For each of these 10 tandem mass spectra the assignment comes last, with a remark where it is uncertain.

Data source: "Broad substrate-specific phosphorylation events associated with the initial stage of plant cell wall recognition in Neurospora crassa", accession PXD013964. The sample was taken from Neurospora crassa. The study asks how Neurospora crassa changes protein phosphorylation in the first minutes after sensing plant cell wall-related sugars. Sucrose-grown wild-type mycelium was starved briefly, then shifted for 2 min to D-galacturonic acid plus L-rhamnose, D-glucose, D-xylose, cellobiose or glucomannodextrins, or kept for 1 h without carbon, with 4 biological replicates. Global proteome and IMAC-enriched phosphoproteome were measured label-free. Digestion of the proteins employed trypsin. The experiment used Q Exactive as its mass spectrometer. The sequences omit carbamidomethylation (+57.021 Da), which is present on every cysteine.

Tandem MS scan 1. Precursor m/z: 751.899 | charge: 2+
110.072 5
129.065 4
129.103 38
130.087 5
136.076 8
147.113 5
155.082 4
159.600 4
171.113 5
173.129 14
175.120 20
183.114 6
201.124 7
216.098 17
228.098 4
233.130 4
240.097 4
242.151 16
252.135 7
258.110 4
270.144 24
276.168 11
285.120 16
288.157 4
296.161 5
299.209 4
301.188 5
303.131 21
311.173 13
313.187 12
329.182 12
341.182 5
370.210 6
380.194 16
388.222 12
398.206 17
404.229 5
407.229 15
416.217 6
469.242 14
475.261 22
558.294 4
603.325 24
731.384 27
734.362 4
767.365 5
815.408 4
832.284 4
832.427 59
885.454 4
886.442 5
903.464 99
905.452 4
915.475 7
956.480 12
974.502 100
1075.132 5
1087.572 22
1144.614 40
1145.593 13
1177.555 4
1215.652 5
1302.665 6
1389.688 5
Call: ISSAGLAATQQAQTR (99%)
Modified residues: none
Matched intensity: 69%
Protein: Geranylgeranyl pyrophosphate synthase (al-3, P24322)
Organism: Neurospora crassa
Measured neutral mass: 1501.783 Da
Annotated peaks: 129.065 = int AG, 171.113 = int GL, 173.129 = a2, 175.120 = y1, 183.114 = b2-H2O, 201.124 = b2, 216.098 = int SAG, 242.151 = int AGL, 270.144 = b3-H2O, 276.168 = y2, 288.157 = b3, 303.131 = int SSAG, 313.187 = int AGLA, 329.182 = int SAGL, 341.182 = b4-H2O, 388.222 = a5, 398.206 = b5-H2O, 404.229 = y3, 416.217 = b5, 475.261 = y4, 603.325 = y5, 731.384 = y6, 815.408 = y7-NH3, 832.427 = y7, 885.454 = y8-H2O, 886.442 = y8-NH3, 903.464 = y8, 974.502 = y9, 1144.614 = y11, 1215.652 = y12, 1302.665 = y13

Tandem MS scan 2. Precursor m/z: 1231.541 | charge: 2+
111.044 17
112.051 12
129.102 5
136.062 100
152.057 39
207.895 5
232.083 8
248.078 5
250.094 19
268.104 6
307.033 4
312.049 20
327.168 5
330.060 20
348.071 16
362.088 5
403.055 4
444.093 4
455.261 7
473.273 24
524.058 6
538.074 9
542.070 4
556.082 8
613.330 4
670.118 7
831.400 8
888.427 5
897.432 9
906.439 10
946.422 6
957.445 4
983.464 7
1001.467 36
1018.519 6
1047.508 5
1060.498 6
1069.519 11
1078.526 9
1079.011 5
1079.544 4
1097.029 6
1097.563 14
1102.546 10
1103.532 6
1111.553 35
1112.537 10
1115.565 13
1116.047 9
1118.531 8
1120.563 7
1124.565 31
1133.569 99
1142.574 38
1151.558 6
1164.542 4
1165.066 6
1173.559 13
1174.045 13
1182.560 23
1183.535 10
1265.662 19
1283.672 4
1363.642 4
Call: TESAAASGRTS[Phospho]PAPSSGRAS[Phospho]PSAAK (40%)
Measured neutral mass: 2461.067 Da
Annotated peaks: 129.102 = y1-H2O, 455.261 = y5-H2O, 473.273 = y5, 613.330 = y7-H3PO4, 831.400 = b9, 946.422 = b20-H3PO4^2, 1001.467 = b11-H3PO4, 1097.563 = y12-H3PO4, 1182.560 = p-H3PO4^2, 1265.662 = y14-H3PO4, 1363.642 = y14

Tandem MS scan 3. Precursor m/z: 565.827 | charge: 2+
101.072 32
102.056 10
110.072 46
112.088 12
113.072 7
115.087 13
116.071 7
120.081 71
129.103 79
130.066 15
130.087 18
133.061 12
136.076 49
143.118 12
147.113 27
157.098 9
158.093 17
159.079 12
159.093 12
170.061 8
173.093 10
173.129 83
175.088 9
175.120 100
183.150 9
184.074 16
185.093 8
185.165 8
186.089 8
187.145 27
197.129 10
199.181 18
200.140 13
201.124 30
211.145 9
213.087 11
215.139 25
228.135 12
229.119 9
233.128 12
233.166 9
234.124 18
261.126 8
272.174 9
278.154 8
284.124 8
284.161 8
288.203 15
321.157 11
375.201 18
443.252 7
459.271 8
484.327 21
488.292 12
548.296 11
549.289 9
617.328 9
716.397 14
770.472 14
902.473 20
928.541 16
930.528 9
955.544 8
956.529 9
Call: TVTLVEIGGNK (99%)
Modified residues: none
Matched intensity: 26%
Protein: Urease (NCU03127, V5IQN1)
Organism: Neurospora crassa
Measured neutral mass: 1129.639 Da
Annotated peaks: 102.056 = immonium E, 129.103 = y1-H2O, 130.087 = y1-NH3, 147.113 = y1, 173.129 = a2, 201.124 = b2, 284.161 = b3-H2O, 375.201 = y4, 617.328 = y6, 716.397 = y7, 930.528 = y9

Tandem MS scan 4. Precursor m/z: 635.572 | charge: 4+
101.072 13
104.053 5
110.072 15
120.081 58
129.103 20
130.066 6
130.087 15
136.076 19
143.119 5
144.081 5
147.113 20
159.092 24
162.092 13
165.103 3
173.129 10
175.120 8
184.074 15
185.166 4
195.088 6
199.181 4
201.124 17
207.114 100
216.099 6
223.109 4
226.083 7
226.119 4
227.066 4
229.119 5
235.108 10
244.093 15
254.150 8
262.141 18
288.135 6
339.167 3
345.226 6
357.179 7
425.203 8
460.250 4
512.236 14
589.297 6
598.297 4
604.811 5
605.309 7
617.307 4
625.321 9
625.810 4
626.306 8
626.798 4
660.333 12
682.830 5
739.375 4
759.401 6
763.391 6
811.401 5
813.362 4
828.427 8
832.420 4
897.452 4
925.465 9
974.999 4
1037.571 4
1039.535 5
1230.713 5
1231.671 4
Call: SFQDIVGHYSRPDLLWLSYDK (99%)
Modified residues: none
Matched intensity: 68%
Protein: Arylacetonitrilase (B23G1.100, V5IPE4)
Organism: Neurospora crassa
Measured neutral mass: 2538.259 Da
Annotated peaks: 101.072 = immonium Q, 110.072 = immonium H, 120.081 = immonium F, 129.103 = y1-H2O, 130.087 = y1-NH3, 136.076 = immonium Y, 147.113 = y1, 159.092 = immonium W, 173.129 = int LS-CO, 195.088 = int GH, 201.124 = int LS, 207.114 = a2, 216.099 = int QD-CO, 229.119 = int DI, 235.108 = b2, 244.093 = int QD, 262.141 = y2, 357.179 = int QDI, 425.203 = y3, 512.236 = y4, 617.307 = y15^3, 625.321 = y5, 811.401 = y6, 828.427 = y13^2, 925.465 = y15^2, 974.999 = y16^2, 1037.571 = y8

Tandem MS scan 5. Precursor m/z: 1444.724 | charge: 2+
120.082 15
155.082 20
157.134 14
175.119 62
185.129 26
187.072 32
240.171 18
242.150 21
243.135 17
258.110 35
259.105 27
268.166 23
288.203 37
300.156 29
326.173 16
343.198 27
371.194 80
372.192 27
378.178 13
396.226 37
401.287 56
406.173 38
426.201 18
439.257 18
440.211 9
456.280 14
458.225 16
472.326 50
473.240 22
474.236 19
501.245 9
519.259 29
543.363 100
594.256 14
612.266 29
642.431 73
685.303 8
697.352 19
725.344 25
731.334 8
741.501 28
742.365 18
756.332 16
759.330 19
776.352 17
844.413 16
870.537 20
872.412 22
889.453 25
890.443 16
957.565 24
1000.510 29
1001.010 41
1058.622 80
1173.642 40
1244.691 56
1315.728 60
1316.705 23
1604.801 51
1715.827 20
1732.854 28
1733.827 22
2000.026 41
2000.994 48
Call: LAGEISGNFPGIQCEAADTSEVVAALLR (98%)
Modified residues: only the fixed ones
Matched intensity: 75%
Protein: Nucleolar protein 56 (NCU06943, Q7S0H3)
Organism: Neurospora crassa
Measured neutral mass: 2887.433 Da
Annotated peaks: 120.082 = immonium F, 155.082 = int PG, 157.134 = a2, 175.119 = y1, 185.129 = b2, 187.072 = int GE, 242.150 = b3, 243.135 = int EI, 258.110 = int AGE, 259.105 = int SGN, 268.166 = int PGI, 288.203 = y2, 300.156 = int GEI, 343.198 = a4, 371.194 = b4, 396.226 = int PGIQ, 401.287 = y3, 406.173 = int SGNF, 472.326 = y4, 543.363 = y5, 642.431 = y6, 685.303 = int PGIQCE, 725.344 = b8-NH3, 741.501 = y7, 742.365 = b8, 870.537 = y8, 872.412 = b9-NH3, 889.453 = b9, 957.565 = y9, 1000.510 = y19^2, 1001.010 = y19^2 iso1, 1058.622 = y10, 1173.642 = y11, 1244.691 = y12, 1315.728 = y13, 1604.801 = y15, 1715.827 = b17, 1732.854 = y16, 2000.026 = y19

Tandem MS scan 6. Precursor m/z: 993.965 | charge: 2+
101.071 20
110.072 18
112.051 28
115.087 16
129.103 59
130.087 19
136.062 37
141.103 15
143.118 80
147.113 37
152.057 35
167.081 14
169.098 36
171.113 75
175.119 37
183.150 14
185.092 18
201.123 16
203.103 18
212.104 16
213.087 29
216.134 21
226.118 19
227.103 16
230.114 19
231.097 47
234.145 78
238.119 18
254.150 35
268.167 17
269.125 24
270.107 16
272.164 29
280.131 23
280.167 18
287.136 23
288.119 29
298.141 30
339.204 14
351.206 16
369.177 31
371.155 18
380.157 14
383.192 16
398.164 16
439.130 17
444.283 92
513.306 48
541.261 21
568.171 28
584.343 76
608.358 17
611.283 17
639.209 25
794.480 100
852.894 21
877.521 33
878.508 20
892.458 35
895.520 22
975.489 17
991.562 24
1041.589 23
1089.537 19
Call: AVTEGTQLNT[Phospho]PLAS[Phospho]PLSK (90%); AVTEGT[Phospho]QLNTPLAS[Phospho]PLSK (10%)
The peaks do not settle the modification site.
Modified residues: phosphorylation on T10 and phosphorylation on S14
Matched intensity: 60%
Protein: Helicase-like protein (NCU09097, Q7SFQ3)
Organism: Neurospora crassa
Measured neutral mass: 1985.915 Da
Annotated peaks, assuming the first: 101.071 = immonium Q, 129.103 = y1-H2O, 130.087 = y1-NH3, 143.118 = a2, 147.113 = y1, 171.113 = b2, 201.123 = int VT, 203.103 = int TE-CO, 212.104 = int TQ-H2O, 213.087 = int TE-H2O, 216.134 = y2-H2O, 230.114 = int TQ, 231.097 = int TE, 234.145 = y2, 254.150 = b3-H2O, 269.125 = int GTQ-H2O, 270.107 = int TEG-H2O, 272.164 = b3, 287.136 = int GTQ, 288.119 = int TEG, 383.192 = b4-H2O, 444.283 = y4, 513.306 = y5-H3PO4, 541.261 = b6-H2O, 584.343 = y6-H3PO4, 611.283 = y5, 794.480 = y8-H3PO4, 892.458 = y8, 975.489 = y9-H3PO4, 1089.537 = y10-H3PO4

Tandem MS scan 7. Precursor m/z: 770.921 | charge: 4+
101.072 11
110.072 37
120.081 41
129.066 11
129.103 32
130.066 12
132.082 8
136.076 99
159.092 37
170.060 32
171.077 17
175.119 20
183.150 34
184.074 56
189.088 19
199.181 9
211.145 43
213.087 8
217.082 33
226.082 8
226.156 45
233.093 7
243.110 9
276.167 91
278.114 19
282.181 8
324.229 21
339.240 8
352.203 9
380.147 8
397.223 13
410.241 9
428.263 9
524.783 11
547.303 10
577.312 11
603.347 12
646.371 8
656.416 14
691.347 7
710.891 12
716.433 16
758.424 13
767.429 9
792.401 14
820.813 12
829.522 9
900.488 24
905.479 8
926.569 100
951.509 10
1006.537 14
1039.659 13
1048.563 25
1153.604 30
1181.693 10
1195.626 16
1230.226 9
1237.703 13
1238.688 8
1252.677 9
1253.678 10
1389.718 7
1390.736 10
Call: TDYNQPPSVRPLWDFPKLPLLLVDTR (90%)
Modified residues: none
Matched intensity: 44%
Protein: Mevalonate kinase (NCU03633, Q1K7Q1)
Organism: Neurospora crassa
Measured neutral mass: 3079.655 Da
Annotated peaks: 101.072 = immonium Q, 120.081 = immonium F, 136.076 = immonium Y, 159.092 = immonium W, 175.119 = y1, 189.088 = a2, 217.082 = b2, 276.167 = y2, 324.229 = int LPL, 339.240 = int PKL, 380.147 = b3, 397.223 = int PLW, 603.347 = y5, 716.433 = y6, 829.522 = y7, 926.569 = y8, 1039.659 = y9, 1181.693 = y20^2, 1230.226 = y21^2

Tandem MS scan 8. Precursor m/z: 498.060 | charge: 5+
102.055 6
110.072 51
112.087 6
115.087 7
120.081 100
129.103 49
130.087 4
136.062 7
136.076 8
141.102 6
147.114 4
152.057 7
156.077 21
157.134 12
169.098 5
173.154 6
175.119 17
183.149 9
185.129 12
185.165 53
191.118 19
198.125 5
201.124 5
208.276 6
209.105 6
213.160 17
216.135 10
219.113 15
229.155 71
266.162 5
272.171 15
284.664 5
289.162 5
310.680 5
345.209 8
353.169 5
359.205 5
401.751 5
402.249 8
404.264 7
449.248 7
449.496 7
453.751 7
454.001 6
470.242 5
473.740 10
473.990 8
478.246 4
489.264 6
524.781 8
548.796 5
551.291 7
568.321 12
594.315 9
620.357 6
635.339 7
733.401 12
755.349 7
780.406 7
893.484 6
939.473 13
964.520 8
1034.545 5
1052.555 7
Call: FAAPSRPLS[Phospho]PLPAHALFNDKTR (80%); FAAPS[Phospho]RPLSPLPAHALFNDKTR (10%)
The peaks do not settle the modification site.
Protein: Probable ATP-citrate synthase subunit 1 (B14D6.310, Q8X097)
Organism: Neurospora crassa
Measured neutral mass: 2485.264 Da
Annotated peaks, assuming the first: 110.072 = immonium H, 112.087 = immonium R-NH3, 120.081 = immonium F, 175.119 = y1, 191.118 = a2, 219.113 = b2, 404.264 = y3, 551.291 = y9^2, 635.339 = y11^2, 780.406 = y6, 893.484 = y7, 964.520 = y8

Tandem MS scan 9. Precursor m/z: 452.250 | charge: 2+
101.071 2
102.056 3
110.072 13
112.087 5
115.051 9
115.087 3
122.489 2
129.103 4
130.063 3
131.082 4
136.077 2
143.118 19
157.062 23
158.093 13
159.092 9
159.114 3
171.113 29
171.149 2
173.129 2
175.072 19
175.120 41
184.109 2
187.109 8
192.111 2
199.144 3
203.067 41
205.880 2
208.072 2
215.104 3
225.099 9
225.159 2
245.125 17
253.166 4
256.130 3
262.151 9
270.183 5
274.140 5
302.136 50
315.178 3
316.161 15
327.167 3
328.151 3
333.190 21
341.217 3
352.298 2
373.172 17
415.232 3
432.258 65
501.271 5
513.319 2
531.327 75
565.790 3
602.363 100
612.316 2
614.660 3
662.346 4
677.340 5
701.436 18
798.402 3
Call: SDVAVVASR (99%)
Modified residues: none
Matched intensity: 81%
Protein: Chaperone dnaK (NCU00692, Q7SHW2)
Organism: Neurospora crassa
Measured neutral mass: 902.485 Da
Annotated peaks: 112.087 = immonium R-NH3, 143.118 = int VA-CO, 158.093 = y1-NH3, 171.113 = int VA, 171.149 = int VV-CO, 175.072 = a2, 175.120 = y1, 187.109 = int DV-CO, 199.144 = int VV, 203.067 = b2, 215.104 = int DV, 245.125 = y2-NH3, 262.151 = y2, 270.183 = int VAV, 274.140 = a3, 302.136 = b3, 315.178 = y3-H2O, 316.161 = y3-NH3, 333.190 = y3, 341.217 = int AVVA, 373.172 = b4, 415.232 = y4-NH3, 432.258 = y4, 513.319 = y5-H2O, 531.327 = y5, 602.363 = y6, 701.436 = y7

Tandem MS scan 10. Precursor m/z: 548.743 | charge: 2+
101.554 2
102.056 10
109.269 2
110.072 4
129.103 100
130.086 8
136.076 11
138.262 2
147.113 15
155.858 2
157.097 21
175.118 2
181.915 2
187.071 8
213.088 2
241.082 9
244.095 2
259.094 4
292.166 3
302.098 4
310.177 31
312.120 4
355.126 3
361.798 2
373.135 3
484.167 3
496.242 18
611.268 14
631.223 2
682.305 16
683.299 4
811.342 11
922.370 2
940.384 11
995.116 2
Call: GVEEADGEYK (99%)
Modified residues: none
Matched intensity: 88%
Protein: Large ribosomal subunit protein uL18 (rpl-5, O59953)
Organism: Neurospora crassa
Measured neutral mass: 1095.471 Da
Annotated peaks: 102.056 = immonium E, 129.103 = a2, 130.086 = y1-NH3, 136.076 = immonium Y, 147.113 = y1, 157.097 = b2, 187.071 = int AD, 241.082 = int EE-H2O, 244.095 = int ADG, 259.094 = int EE, 292.166 = y2-H2O, 302.098 = int DGE, 310.177 = y2, 373.135 = int EADG, 496.242 = y4, 611.268 = y5, 682.305 = y6, 811.342 = y7, 922.370 = y8-H2O, 940.384 = y8